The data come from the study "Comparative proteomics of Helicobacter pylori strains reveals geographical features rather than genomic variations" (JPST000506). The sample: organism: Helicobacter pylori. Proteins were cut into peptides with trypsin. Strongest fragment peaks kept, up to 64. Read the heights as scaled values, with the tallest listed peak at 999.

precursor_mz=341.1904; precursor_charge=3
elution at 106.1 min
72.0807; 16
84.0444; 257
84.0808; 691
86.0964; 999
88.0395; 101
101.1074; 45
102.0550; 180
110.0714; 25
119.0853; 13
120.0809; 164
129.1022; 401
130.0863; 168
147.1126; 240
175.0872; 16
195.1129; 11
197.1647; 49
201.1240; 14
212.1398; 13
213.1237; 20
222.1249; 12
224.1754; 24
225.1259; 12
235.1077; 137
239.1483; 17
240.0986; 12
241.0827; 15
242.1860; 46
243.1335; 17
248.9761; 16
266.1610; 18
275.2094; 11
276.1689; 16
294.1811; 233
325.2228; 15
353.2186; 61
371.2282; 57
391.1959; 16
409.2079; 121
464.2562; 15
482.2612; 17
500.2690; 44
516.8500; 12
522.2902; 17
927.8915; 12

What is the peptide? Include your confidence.
KLEELDFK
Chance of being right: 99%

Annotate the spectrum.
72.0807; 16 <n/a>
84.0444; 257 <imm E-H2O>
84.0808; 691 <imm K-NH3>
86.0964; 999 <imm L/I>
88.0395; 101 <imm D>
101.1074; 45 <a1>
102.0550; 180 <imm E>
110.0714; 25 <n/a>
119.0853; 13 <n/a>
120.0809; 164 <imm F>
129.1022; 401 <y1-H2O>
130.0863; 168 <y1-NH3>
147.1126; 240 <y1>
175.0872; 16 <n/a>
195.1129; 11 <n/a>
197.1647; 49 <n/a>
201.1240; 14 <n/a>
212.1398; 13 <n/a>
213.1237; 20 <n/a>
222.1249; 12 <n/a>
224.1754; 24 <b2-H2O>
225.1259; 12 <n/a>
235.1077; 137 <n/a>
239.1483; 17 <n/a>
240.0986; 12 <n/a>
241.0827; 15 <n/a>
242.1860; 46 <b2>
243.1335; 17 <LE internal>
248.9761; 16 <n/a>
266.1610; 18 <n/a>
275.2094; 11 <n/a>
276.1689; 16 <y2-H2O>
294.1811; 233 <y2>
325.2228; 15 <n/a>
353.2186; 61 <b3-H2O>
371.2282; 57 <b3>
391.1959; 16 <y3-H2O>
409.2079; 121 <y3>
464.2562; 15 <n/a>
482.2612; 17 <b4-H2O>
500.2690; 44 <b4>
516.8500; 12 <n/a>
522.2902; 17 <y4>
927.8915; 12 <n/a>

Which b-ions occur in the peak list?
b2, b3 and b4.